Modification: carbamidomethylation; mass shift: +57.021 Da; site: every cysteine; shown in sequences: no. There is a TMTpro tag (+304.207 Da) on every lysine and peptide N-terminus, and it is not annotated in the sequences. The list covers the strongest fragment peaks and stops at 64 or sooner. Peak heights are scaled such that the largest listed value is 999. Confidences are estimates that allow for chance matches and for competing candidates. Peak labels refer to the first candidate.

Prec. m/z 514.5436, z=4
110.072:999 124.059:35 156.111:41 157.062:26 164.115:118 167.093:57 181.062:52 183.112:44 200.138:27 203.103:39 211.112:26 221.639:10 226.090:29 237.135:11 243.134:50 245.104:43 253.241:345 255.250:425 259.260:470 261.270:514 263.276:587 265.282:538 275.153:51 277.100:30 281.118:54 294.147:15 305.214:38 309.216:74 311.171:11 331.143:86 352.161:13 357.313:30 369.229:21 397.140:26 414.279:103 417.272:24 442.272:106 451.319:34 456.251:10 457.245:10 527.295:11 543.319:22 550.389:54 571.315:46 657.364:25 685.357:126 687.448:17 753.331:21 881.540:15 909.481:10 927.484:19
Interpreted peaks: y1 (451.319); y2 (550.389); y3 (687.448); b1 (442.272); b1++ (221.639); b2 (571.315); b3 (685.357); b5 (927.484); b5-H2O (909.481); a1 (414.279); a2 (543.319); a3 (657.364); DVH internal (352.161); imm. H (110.072); tag ion (305.214)
Candidates:
#1 HENLENIDVHVK	99%
Theoretical neutral mass: 2054.1406 Da | Intensity explained: 29% | Backbone bonds with an ion: 7 of 11 | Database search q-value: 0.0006 | Protein match: Leukocyte elastase inhibitor (Serpinb1, G3GWX6) | Position in protein: 261-272 | Species: Cricetulus griseus | Precursor neutral mass: 2054.145 Da

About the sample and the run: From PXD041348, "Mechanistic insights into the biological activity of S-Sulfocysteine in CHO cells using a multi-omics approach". Source species: Cricetulus griseus. Recorded for this sample: run type: fraction series; strain: CHO-K1 GS; material: cells; extract: tryptic peptides, high pH reversed-phase fraction; fraction: fraction 2. Digested with trypsin. Spectra from timsTOF Pro.